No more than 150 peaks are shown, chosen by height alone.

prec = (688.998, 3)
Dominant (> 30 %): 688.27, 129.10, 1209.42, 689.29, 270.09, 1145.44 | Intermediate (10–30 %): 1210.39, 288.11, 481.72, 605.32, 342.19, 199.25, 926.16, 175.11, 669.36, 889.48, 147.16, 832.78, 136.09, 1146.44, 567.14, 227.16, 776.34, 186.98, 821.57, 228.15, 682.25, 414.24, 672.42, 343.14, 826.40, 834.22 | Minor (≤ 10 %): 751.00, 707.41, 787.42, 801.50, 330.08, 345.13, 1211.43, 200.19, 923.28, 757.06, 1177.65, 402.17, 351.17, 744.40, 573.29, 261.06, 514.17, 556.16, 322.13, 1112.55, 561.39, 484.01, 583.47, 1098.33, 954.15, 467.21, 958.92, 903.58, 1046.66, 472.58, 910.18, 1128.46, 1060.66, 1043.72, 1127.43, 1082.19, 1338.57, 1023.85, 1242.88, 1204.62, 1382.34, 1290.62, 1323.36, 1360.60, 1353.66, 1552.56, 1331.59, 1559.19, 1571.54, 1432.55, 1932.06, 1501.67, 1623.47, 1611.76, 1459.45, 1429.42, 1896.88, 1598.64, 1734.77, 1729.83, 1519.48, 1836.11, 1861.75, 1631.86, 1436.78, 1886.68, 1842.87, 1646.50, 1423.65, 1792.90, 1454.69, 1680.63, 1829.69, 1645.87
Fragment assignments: y1-18 = 129.10 | y10 = 1209.42 | b3-18 = 270.09 | y10 iso1 = 1210.39 | b3 = 288.11 | y10^2 = 605.32 | y8 = 926.16 | b2 = 175.11 | y11^2 = 669.36 | y15^2 = 889.48 | y1 = 147.16 | y14^2 = 832.78 | y5 = 567.14 | y13^2 = 776.34 | y2-17 = 186.98 | y3 = 351.17 | b5 = 514.17 | y9 = 1112.55 | b10-18^2 = 561.39 | b16 = 1861.75
Peptide call: SSILLDVKPWDDETDM(ox)GK - 98%
Modified residues: oxidation on M16 | Theoretical neutral mass: 2063.9721 Da | Matched intensity: 38% | Cleavages seen: 12 of 17 | Neutral mass: 2063.972 Da | Residues whose order the peaks leave open: D6-V7, D11-E13, T14-D15

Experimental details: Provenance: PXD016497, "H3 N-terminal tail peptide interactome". Sample species: Xenopus laevis. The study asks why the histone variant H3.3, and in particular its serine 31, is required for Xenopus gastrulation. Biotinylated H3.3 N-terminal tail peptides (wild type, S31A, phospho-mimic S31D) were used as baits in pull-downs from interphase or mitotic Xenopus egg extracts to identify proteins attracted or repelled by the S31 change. The sample: material: egg extract; extract: biotinylated H3.3 N-terminal tail peptide pull-down, streptavidin beads. Digest: trypsin. Note that the data were acquired on Orbitrap Fusion with HCD fragmentation. Fragment masses are of low resolution, good to about 0.5 m/z.